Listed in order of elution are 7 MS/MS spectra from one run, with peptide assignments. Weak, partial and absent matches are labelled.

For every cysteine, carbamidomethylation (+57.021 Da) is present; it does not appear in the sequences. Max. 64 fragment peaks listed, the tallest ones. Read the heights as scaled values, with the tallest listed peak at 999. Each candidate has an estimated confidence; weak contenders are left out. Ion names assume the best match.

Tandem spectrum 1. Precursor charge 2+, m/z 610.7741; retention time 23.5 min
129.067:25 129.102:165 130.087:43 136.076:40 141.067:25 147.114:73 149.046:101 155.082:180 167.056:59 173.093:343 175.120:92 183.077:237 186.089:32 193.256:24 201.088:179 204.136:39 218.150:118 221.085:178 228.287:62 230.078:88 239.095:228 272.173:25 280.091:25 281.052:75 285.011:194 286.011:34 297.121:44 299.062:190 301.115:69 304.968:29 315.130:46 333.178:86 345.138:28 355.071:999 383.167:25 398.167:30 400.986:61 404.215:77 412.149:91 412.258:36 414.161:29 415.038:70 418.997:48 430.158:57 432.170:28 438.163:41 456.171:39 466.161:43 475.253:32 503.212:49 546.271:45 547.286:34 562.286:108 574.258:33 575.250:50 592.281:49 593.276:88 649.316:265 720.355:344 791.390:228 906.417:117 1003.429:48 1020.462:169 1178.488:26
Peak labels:
| m/z | ion |
|---|---|
| 129.10 | y1-H2O+ |
| 130.09 | y1-NH3+ |
| 147.11 | y1+ |
| 173.09 | a2+ |
| 183.08 | b2-H2O+ |
| 186.09 | internal AN |
| 201.09 | b2+ |
| 218.15 | y2+ |
| 230.08 | internal ND |
| 297.12 | b3-H2O+ |
| 301.12 | internal AND |
| 315.13 | b3+ |
| 333.18 | y3+ |
| 345.14 | internal DAAS |
| 404.22 | y4+ |
| 412.15 | b4-H2O+ |
| 430.16 | b4+ |
| 475.25 | y5+ |
| 562.29 | y6+ |
| 649.32 | y7+ |
| 720.36 | y8+ |
| 791.39 | y9+ |
| 906.42 | y10+ |
| 1003.43 | y11-NH3+ |
| 1020.46 | y11+ |
Plausible peptides:
1. (+42.01)-SANDAASSAADAK (confidence 0.70)

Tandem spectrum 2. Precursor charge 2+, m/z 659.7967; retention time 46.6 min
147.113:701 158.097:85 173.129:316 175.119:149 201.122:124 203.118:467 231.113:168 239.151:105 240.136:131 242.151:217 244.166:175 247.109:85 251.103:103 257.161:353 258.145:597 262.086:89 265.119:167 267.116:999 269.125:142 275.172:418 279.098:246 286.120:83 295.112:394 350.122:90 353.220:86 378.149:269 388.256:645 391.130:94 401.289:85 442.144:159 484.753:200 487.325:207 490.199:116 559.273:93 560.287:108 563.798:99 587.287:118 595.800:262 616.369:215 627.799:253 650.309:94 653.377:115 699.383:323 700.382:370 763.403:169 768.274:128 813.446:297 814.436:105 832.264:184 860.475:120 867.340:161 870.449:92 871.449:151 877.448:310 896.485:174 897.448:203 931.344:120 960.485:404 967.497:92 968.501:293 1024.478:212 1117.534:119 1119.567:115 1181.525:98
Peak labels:
| m/z | ion |
|---|---|
| 147.11 | y1+ |
| 257.16 | y2-H2O+ |
| 258.15 | y2-NH3+ |
| 275.17 | y2+ |
| 388.26 | y3+ |
| 391.13 | internal NM(+15.99)E |
| 442.14 | b3+ |
| 487.33 | y4+ |
| 490.20 | internal NM(+15.99)EV |
| 616.37 | y5+ |
| 627.80 | precursor-CH4SO++ |
| 763.40 | y6+ |
| 768.27 | b6-CH4SO+ |
| 813.45 | y7-CH4SO+ |
| 832.26 | b6+ |
| 867.34 | b7-CH4SO+ |
| 877.45 | y7+ |
| 931.34 | b7+ |
Plausible peptides:
1. MFM(+31.99)NM(+15.99)EVLQK (confidence 0.65)
2. M(+31.99)FMNM(+15.99)EVLQK (confidence 0.25)
Too few site-determining ions to place the modification firmly.

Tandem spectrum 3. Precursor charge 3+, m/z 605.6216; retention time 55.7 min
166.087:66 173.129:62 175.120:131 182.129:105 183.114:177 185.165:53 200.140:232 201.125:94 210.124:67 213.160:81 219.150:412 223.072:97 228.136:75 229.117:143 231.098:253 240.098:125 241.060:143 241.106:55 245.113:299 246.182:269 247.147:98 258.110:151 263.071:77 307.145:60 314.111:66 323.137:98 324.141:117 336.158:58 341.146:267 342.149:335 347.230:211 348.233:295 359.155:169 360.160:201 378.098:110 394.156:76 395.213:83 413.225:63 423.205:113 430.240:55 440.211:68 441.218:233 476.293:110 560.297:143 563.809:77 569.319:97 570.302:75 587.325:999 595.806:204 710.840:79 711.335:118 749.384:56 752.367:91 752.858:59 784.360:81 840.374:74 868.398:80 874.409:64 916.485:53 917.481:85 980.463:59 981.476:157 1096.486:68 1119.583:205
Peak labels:
| m/z | ion |
|---|---|
| 219.15 | a2+ |
| 246.18 | y2+ |
| 247.15 | b2+ |
| 560.30 | y9++ |
| 710.84 | y12++ |
| 784.36 | y13++ |
| 1119.58 | y9+ |
Plausible peptides:
1. FVM(+15.99)DDAPNYDRVEVK at M+1 (confidence 0.80)

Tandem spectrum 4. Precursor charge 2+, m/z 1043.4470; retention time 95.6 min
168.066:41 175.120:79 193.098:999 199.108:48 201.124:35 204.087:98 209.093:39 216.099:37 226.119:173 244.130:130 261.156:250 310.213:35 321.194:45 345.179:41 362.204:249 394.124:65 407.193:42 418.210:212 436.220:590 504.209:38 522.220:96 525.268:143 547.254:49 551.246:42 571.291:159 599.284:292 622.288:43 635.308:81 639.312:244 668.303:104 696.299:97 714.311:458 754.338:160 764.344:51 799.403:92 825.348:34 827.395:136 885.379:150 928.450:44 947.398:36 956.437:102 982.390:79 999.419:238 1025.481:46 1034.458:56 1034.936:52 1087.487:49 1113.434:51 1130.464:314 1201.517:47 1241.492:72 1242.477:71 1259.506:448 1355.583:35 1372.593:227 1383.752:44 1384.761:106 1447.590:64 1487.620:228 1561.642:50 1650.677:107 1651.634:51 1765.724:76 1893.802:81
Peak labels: no ion series assigned
Plausible peptides: none found

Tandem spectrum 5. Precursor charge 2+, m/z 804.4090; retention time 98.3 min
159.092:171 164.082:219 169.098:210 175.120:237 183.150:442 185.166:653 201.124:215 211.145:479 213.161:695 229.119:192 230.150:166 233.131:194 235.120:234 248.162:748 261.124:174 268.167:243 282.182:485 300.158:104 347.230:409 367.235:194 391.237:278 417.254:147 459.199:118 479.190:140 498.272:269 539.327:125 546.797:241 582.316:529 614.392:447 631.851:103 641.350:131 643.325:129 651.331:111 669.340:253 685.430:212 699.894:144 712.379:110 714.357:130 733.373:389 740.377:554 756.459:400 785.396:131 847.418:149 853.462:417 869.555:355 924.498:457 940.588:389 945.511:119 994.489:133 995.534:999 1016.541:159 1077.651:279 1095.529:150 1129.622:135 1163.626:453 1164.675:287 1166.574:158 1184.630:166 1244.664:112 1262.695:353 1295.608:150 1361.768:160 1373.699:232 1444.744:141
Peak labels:
| m/z | ion |
|---|---|
| 164.08 | b1+ |
| 175.12 | y1+ |
| 235.12 | b2+ |
| 479.19 | b4+ |
| 714.36 | y13-NH3++ |
| 945.51 | y8+ |
| 1016.54 | y9+ |
| 1129.62 | y10+ |
| 1244.66 | y11+ |
| 1373.70 | y12+ |
| 1444.74 | y13+ |
Plausible peptides:
1. (+26.02)-HAEDLASLEQELAR (confidence 0.30)

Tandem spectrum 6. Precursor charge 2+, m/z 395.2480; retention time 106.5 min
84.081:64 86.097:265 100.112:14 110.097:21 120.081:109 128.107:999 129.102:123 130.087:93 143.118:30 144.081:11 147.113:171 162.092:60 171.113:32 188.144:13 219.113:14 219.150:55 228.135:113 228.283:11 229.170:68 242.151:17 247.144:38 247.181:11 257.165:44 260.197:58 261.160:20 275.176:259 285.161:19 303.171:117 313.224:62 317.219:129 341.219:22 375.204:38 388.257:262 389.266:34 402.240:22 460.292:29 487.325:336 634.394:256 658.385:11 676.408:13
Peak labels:
| m/z | ion |
|---|---|
| 84.08 | imm(K-NH3) |
| 86.10 | imm(L/I) |
| 120.08 | imm(F) |
| 128.11 | a1+ |
| 129.10 | y1-H2O+ |
| 130.09 | y1-NH3+ |
| 143.12 | internal VA-CO |
| 147.11 | y1+ |
| 171.11 | internal VA |
| 219.15 | internal FV-CO |
| 228.14 | internal VAG |
| 242.15 | internal AGL |
| 247.14 | internal FV |
| 260.20 | y2+ |
| 275.18 | a2+ |
| 285.16 | b2-H2O+ |
| 303.17 | b2+ |
| 317.22 | y3+ |
| 341.22 | internal VAGL |
| 375.20 | internal FVAG |
| 388.26 | y4+ |
| 402.24 | b3+ |
| 487.33 | y5+ |
| 634.39 | y6+ |
Plausible peptides:
1. (+42.01)-LFVAGLK (confidence 0.85)
Modified residues: acetylation on the N-terminus
Calculated monoisotopic mass: 788.4796 Da
Mass error: +2.3 ppm
Bond coverage: 6 of 6

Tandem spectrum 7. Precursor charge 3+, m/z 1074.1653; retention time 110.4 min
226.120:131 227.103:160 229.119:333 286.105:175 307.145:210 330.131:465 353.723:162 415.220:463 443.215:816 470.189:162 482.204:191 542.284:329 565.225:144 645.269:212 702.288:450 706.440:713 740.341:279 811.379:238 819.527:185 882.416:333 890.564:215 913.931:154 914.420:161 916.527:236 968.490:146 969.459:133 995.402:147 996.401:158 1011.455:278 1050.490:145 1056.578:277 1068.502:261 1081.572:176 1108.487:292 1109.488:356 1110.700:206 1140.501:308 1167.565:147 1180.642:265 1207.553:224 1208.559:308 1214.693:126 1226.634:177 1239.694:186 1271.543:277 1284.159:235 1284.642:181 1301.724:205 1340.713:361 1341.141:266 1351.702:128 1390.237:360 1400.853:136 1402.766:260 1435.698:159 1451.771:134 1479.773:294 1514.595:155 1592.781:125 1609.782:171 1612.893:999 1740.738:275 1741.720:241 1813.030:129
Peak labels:
| m/z | ion |
|---|---|
| 229.12 | b2+ |
| 330.13 | internal EEA |
| 470.19 | internal PENE |
| 740.34 | y5+ |
| 811.38 | y6+ |
| 882.42 | y7+ |
| 968.49 | b8+ |
| 1011.46 | y8+ |
| 1081.57 | b9+ |
| 1140.50 | y9+ |
| 1180.64 | b10+ |
| 1271.54 | y10+ |
| 1351.70 | b12+ |
| 1451.77 | a13+ |
| 1479.77 | b13+ |
| 1740.74 | y14+ |
Plausible peptides:
1. VEINFIDHIVGNQPENEMEEAASWYER at M+1 (confidence 0.98)
Modified residues: none
Calculated monoisotopic mass: 3218.4615 Da
Bond coverage: 12 of 26

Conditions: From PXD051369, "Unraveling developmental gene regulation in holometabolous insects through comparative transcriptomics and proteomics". Sample source (organism): Bombyx mori. The sample: material: whole animal; time: pupa, day 3 post-pupation; stage: pupa. Digest: trypsin. MS2 spectra: HCD, acquired on Orbitrap Exploris 480.